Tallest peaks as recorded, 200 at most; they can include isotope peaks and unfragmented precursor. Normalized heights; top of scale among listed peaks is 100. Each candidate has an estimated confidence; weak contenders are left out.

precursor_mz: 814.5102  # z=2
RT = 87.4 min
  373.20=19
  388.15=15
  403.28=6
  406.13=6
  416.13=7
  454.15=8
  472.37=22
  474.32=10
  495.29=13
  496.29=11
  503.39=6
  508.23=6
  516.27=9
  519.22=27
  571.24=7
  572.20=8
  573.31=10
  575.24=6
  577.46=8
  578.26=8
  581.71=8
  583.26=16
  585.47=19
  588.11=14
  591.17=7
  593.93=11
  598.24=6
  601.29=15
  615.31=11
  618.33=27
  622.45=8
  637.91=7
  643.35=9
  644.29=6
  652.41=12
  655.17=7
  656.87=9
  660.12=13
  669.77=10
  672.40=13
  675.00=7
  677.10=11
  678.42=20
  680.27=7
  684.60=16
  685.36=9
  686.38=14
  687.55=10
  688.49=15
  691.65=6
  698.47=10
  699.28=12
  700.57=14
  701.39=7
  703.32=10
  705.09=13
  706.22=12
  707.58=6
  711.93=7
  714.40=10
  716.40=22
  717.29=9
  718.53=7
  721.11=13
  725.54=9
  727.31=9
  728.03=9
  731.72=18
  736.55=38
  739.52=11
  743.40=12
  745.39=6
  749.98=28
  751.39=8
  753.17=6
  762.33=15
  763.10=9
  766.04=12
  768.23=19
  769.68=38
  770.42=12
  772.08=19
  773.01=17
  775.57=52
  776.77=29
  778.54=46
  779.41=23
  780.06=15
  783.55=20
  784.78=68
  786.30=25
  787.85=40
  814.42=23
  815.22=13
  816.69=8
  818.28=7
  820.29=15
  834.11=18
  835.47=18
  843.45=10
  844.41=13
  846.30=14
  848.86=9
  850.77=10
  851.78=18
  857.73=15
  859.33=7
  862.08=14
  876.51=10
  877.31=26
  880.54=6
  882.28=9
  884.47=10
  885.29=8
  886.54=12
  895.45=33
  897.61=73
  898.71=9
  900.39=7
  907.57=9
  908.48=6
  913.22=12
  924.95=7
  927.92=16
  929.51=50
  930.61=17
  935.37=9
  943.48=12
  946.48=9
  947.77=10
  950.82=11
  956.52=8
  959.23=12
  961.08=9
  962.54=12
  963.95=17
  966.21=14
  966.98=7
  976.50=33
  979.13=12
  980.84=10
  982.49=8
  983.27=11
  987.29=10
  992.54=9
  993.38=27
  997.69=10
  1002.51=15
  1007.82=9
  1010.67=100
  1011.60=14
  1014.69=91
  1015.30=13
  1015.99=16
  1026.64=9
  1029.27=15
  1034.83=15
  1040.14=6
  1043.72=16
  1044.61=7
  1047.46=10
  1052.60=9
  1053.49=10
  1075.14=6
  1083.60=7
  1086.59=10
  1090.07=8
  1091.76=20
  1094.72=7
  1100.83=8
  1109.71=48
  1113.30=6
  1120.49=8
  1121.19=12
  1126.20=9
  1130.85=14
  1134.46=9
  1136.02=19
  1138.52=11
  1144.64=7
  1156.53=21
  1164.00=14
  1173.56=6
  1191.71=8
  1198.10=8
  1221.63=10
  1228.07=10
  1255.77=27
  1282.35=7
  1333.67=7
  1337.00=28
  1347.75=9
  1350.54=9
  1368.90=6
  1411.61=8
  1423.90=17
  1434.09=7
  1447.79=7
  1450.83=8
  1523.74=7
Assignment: [+57.0215]-FSNLVLQALLVLLK
Probability: 85%
Lower-ranked matches: anything else, probability 15%
PTMs: carbamidomethylation on the N-terminus | Bond coverage: 12 of 13 | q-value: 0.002 | Order not fixed by the main ion series: L13-K14
Annotation: 373.20 is y3, 472.37 is y4, 585.47 is y5, 698.47 is y6, 769.68 is y7, 897.61 is y8, 1010.67 is y9, 1109.71 is y10, 1337.00 is y12, 1423.90 is y13, 406.13 is b3, 519.22 is b4, 618.33 is b5, 859.33 is b7, 1255.77 is b11, 1368.90 is b12, 880.54 is y8-NH3, 388.15 is b3-H2O, 601.29 is b5-NH3, 714.40 is b6-NH3, 898.71 is y8 iso1, 1011.60 is y9 iso1

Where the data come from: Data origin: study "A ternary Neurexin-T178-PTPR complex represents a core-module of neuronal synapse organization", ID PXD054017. The study's record names Mus musculus and Rattus norvegicus. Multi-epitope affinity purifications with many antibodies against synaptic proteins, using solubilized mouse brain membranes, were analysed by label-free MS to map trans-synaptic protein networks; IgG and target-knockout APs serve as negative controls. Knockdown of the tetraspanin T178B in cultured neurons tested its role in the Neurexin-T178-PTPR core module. Experimental condition: material: brain membrane fraction; treatment: affinity purification with anti-GBRA1; method: Orbitrap Elite, CID top10. Protease for the digest: trypsin. Fragment masses are of low resolution, good to about 0.5 m/z.